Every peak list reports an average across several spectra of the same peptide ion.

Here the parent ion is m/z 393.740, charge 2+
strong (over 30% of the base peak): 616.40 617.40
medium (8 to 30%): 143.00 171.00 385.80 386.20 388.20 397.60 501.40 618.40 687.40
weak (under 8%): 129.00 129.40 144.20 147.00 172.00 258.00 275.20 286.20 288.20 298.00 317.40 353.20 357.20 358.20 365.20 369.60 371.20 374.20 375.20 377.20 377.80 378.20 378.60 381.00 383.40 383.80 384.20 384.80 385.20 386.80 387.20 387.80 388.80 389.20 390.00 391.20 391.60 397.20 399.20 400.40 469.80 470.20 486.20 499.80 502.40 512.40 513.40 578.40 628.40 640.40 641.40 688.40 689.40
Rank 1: VADIIQK - near certain
Formula: C35H63N9O11
Monoisotopic mass: 785.4647 Da
Share of listed intensity explained: 56%
Cleavages seen: 6 of 6
Marked peaks: 143.00 a2; 171.00 b2; 275.20 y2; 286.20 b3; 388.20 y3; 399.20 b4; 501.40 y4; 502.40 y4 M+1; 512.40 b5; 513.40 b5 M+1; 616.40 y5; 617.40 y5 M+1; 640.40 b6; 687.40 y6; 688.40 y6 M+1

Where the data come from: Material from Danio rerio was analysed. Method used for fragmentation: CID. Fragment tolerance: 0.5 m/z.